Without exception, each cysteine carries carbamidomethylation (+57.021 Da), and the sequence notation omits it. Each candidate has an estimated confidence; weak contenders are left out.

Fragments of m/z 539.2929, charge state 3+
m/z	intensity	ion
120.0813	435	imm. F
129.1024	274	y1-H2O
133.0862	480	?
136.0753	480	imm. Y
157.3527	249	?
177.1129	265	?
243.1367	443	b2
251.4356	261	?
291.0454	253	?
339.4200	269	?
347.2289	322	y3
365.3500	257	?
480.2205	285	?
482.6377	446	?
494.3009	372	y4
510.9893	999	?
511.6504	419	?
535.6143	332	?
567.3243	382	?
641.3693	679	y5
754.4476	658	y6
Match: LEIYEDVLFFLSK (90%)
Precursor error: +1.5 ppm | Matched intensity: 43% | Bonds covered: 5 of 12 | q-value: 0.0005 | Residues whose order the peaks leave open: L1-E2, I3-V7, L11-K13

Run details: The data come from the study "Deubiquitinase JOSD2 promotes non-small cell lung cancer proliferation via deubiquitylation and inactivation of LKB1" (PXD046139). The sample is from Homo sapiens. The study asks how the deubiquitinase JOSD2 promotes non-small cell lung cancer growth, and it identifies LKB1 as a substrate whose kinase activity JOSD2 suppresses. Recorded for this sample: material: cell lysate affinity pull-down. Cleaved with trypsin. The mass spectrometer used was Q Exactive Plus, with HCD as the fragmentation method.